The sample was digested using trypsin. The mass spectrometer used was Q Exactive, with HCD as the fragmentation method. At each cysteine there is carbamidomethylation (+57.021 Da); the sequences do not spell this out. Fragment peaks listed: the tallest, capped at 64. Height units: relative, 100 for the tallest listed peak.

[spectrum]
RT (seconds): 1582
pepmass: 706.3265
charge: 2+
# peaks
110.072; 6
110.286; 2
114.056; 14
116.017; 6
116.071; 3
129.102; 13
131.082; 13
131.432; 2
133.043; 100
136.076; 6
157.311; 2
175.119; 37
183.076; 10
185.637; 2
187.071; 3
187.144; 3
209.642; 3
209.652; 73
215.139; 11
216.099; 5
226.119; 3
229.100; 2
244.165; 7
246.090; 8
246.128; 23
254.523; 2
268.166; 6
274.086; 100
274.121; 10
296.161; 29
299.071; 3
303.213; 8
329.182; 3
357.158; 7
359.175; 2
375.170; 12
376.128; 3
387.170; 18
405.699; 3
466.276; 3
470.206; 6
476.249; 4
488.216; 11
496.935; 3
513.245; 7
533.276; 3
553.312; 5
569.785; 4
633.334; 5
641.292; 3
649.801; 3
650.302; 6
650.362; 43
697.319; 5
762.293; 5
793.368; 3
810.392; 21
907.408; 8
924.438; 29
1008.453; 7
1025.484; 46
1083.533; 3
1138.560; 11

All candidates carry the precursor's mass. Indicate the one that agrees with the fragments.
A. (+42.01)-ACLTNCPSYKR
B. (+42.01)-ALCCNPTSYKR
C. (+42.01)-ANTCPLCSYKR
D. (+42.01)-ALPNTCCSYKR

Option A, (+42.01)-ACLTNCPSYKR.

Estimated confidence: 0.99
Assignments:
ion	m/z
b1	114.056
imm C(cam)	133.043
imm Y	136.076
y1	175.119
int(LT-CO)	187.144
int(LT)	215.139
int(TN)	216.099
a2	246.090
int(CL-CO)	246.128
b2	274.086
int(CL)	274.121
y2	303.213
int(LTN)	329.182
int(CLT-H2O)	357.158
a3	359.175
int(CLT)	375.170
int(TNC)	376.128
b3	387.170
y6²⁺	405.699
y3	466.276
b4-H2O	470.206
int(PSYK)	476.249
b4	488.216
y8²⁺	513.245
y4	553.312
y9²⁺	569.785
y5-NH3	633.334
y10-NH3²⁺	641.292
y10²⁺	649.801
y5	650.362
prec-H2O²⁺	697.319
b6	762.293
y6-NH3	793.368
y6	810.392
y7-NH3	907.408
y7	924.438
y8-NH3	1008.453
y8	1025.484
y9	1138.560